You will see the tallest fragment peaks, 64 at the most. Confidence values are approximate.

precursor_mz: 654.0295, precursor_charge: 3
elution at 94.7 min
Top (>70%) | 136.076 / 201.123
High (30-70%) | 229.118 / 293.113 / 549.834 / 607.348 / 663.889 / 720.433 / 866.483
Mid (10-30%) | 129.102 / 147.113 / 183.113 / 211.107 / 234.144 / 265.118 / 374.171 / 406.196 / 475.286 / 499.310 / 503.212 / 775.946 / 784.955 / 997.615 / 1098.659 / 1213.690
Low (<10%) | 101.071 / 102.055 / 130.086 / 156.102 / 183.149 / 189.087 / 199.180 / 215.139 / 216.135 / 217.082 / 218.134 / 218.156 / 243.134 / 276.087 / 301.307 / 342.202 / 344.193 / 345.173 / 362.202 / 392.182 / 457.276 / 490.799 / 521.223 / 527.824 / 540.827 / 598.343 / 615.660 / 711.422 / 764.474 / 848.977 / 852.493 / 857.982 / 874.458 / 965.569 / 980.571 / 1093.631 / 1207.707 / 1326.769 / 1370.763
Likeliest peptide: EVYELLDTPGRVLLQSK (confidence 99%)
Modified residues: none
Intensity explained: 87%
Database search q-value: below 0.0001
Fragment matches: imm Q at 101.07, a1 at 102.06, y1-H2O at 129.10, y1-NH3 at 130.09, imm Y at 136.08, y1 at 147.11, int DT-CO at 189.09, a2 at 201.12, b2-H2O at 211.11, int EL-CO at 215.14, y2-H2O at 216.14, int DT at 217.08, b2 at 229.12, y2 at 234.14, int EL at 243.13, int YE-CO at 265.12, int YE at 293.11, int LLD at 342.20, y3-H2O at 344.19, y3-NH3 at 345.17, y3 at 362.20, b3-H2O at 374.17, b3 at 392.18, int YEL at 406.20, y4-H2O at 457.28, y4 at 475.29, y9-NH3^2+ at 490.80, y9^2+ at 499.31, b4-H2O at 503.21, b4 at 521.22, y10-H2O^2+ at 540.83, y10^2+ at 549.83, y11-H2O^2+ at 598.34, y11^2+ at 607.35, y12^2+ at 663.89, y13-H2O^2+ at 711.42, y13^2+ at 720.43, y14-H2O^2+ at 775.95, y14^2+ at 784.96, y15^2+ at 866.48, y9 at 997.62, y10 at 1098.66, y11 at 1213.69, y12 at 1326.77

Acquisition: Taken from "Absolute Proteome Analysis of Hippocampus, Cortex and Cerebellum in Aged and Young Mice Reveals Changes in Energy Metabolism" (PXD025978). Sample from Mus musculus. Sample details: strain: C57BL/10J; extract: SDS lysate, MED FASP LysC and trypsin digest. Proteolytic enzyme: trypsin. Peptides were fragmented with HCD and the spectra were recorded on Q Exactive HF.